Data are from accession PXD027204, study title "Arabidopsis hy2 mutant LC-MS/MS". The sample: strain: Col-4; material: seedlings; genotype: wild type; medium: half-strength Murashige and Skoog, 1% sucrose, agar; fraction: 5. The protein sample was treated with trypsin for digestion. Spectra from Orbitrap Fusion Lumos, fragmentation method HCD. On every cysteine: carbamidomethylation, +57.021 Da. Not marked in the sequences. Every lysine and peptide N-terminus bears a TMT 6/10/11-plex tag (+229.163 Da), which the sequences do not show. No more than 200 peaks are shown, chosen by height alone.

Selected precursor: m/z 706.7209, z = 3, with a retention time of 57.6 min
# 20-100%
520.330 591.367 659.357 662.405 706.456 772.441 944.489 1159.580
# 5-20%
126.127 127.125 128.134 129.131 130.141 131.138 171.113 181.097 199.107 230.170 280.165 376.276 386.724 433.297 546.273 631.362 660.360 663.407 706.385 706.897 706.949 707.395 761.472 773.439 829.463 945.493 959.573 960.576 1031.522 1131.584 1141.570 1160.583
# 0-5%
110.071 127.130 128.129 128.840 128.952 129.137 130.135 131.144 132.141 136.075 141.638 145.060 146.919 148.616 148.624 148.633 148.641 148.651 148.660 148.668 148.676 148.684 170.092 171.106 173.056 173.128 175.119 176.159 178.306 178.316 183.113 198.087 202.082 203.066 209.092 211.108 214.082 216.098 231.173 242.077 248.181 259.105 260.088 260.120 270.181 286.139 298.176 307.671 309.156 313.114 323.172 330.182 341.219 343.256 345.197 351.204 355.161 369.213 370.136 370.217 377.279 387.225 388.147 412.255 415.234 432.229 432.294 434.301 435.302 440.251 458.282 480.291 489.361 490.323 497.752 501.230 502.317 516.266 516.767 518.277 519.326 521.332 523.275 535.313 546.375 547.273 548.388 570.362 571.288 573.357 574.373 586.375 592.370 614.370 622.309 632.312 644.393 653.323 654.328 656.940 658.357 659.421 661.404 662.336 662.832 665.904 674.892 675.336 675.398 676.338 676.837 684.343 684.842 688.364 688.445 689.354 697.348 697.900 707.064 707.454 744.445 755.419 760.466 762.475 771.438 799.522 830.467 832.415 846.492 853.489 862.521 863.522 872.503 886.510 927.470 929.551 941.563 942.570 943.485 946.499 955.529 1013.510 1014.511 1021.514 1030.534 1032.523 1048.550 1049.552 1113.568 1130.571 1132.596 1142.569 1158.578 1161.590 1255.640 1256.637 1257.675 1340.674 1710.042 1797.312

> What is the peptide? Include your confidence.
1. DSNLLGDSQPTVAASGK - 99%

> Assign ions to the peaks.
126.127 -> tag reporter; 127.125 -> tag reporter; 127.130 -> tag reporter; 128.129 -> tag reporter; 128.134 -> tag reporter; 129.131 -> tag reporter; 129.137 -> tag reporter; 130.135 -> tag reporter; 130.141 -> tag reporter; 131.138 -> tag reporter; 131.144 -> tag reporter; 132.141 -> tag reporter 13C; 145.060 -> int SG; 171.113 -> int LG; 173.056 -> int GD; 181.097 -> int PT-H2O; 198.087 -> int SQ-H2O; 199.107 -> int PT; 202.082 -> int SN; 203.066 -> int DS; 216.098 -> int SQ; 230.170 -> tag ion; 231.173 -> tag ion 13C; 242.077 -> int GDS-H2O; 260.088 -> int GDS; 280.165 -> int PTV-H2O; 286.139 -> int LGD; 298.176 -> int PTV; 341.219 -> int NLL; 345.197 -> b1; 369.213 -> int PTVA; 370.217 -> int PTVA 13C; 376.276 -> y1; 377.279 -> y1 13C; 388.147 -> int GDSQ; 432.229 -> b2; 433.297 -> y2; 434.301 -> y2 13C; 435.302 -> y2 13C2; 440.251 -> int PTVAA; 480.291 -> y8++; 502.317 -> y3-H2O; 518.277 -> a3; 520.330 -> y3; 521.332 -> y3 13C; 535.313 -> y9-H2O++; 546.273 -> b3; 547.273 -> b3 13C; 573.357 -> y4-H2O; 591.367 -> y4; 592.370 -> y4 13C; 631.362 -> a4; 644.393 -> y5-H2O; 659.357 -> b4; 660.360 -> b4 13C; 662.405 -> y5; 663.407 -> y5 13C; 744.445 -> y6-NH3; 755.419 -> b5-NH3; 761.472 -> y6; 762.475 -> y6 13C; 772.441 -> b5; 773.439 -> b5 13C; 829.463 -> b6; 830.467 -> b6 13C; 862.521 -> y7; 863.522 -> y7 13C; 927.470 -> b7-NH3; 941.563 -> y8-H2O; 942.570 -> y8-H2O 13C; 944.489 -> b7; 945.493 -> b7 13C; 946.499 -> b7 13C2; 959.573 -> y8; 960.576 -> y8 13C; 1013.510 -> b8-H2O; 1014.511 -> b8-H2O 13C; 1031.522 -> b8; 1032.523 -> b8 13C; 1131.584 -> a9; 1132.596 -> a9 13C; 1141.570 -> b9-H2O; 1142.569 -> b9-H2O 13C; 1159.580 -> b9; 1160.583 -> b9 13C; 1161.590 -> b9 13C2; 1256.637 -> b10

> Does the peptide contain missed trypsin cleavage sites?
No.